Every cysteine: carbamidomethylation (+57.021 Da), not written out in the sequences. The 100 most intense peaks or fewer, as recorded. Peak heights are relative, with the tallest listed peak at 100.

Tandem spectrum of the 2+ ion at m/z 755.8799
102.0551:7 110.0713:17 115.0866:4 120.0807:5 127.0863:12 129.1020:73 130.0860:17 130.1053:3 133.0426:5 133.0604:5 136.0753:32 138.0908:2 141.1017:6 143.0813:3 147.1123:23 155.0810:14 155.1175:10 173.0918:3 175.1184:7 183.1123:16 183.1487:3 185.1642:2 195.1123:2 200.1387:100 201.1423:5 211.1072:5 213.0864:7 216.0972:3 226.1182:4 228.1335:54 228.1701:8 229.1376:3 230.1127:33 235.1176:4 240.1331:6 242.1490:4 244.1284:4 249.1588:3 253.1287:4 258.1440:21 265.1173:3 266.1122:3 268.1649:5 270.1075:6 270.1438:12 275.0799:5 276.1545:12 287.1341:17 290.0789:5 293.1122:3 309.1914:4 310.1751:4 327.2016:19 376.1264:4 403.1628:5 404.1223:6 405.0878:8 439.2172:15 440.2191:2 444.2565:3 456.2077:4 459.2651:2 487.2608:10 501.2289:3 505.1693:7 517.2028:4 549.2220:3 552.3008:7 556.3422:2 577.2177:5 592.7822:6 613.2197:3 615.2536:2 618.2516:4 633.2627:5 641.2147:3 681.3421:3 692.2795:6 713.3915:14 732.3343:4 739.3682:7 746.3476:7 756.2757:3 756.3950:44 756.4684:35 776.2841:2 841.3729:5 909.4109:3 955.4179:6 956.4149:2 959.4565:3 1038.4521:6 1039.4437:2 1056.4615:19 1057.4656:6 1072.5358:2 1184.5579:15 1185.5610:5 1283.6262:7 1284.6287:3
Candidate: NLVKTNCELYEK - 0.99
Mods: only the fixed ones; Formula: C65H107N17O22S; Monoisotopic mass: 1509.7497 Da; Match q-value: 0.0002; Protein: Albumin (Alb, P02770); Organism: Rattus norvegicus; Precursor neutral mass: 1509.745 Da; Residues the ladder does not order: N1-L2
Fragment matches:
147.1123 y1 +K
276.1545 y2 +E
439.2172 y3 +Y
552.3008 y4 +L
681.3421 y5 +E
841.3729 y6 +C
955.4179 y7 +N
1056.4615 y8 +T
1184.5579 y9 +K
592.7822 y9^2
1283.6262 y10 +V
228.1335 b2 +NL
327.2016 b3 +V
556.3422 b5 +KT
959.4565 b8 +NCE
1072.5358 b9 +L
129.1020 y1-H2O
130.0860 y1-NH3
258.1440 y2-H2O
1038.4521 y8-H2O
211.1072 b2-NH3
309.1914 b3-H2O
310.1751 b3-NH3
200.1387 a2
216.0972 internal TN
228.1701 internal VK
265.1173 internal YE-CO
275.0799 internal NC
290.0789 internal CE
293.1122 internal YE
376.1264 internal TNC
403.1628 internal CEL
404.1223 internal NCE
505.1693 internal TNCE
517.2028 internal NCEL
102.0551 E immonium
133.0426 C(cam) immonium
136.0753 Y immonium
130.1053 y1-H2O iso1
201.1423 a2 iso1
229.1376 b2 iso1
440.2191 y3 iso1
956.4149 y7 iso1
1057.4656 y8 iso1
1185.5610 y9 iso1
1284.6287 y10 iso1

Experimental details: The sample comes from Rattus norvegicus. Sample details: method: nanoLC-MS/MS, data-dependent acquisition, label-free. Digestion protease: trypsin.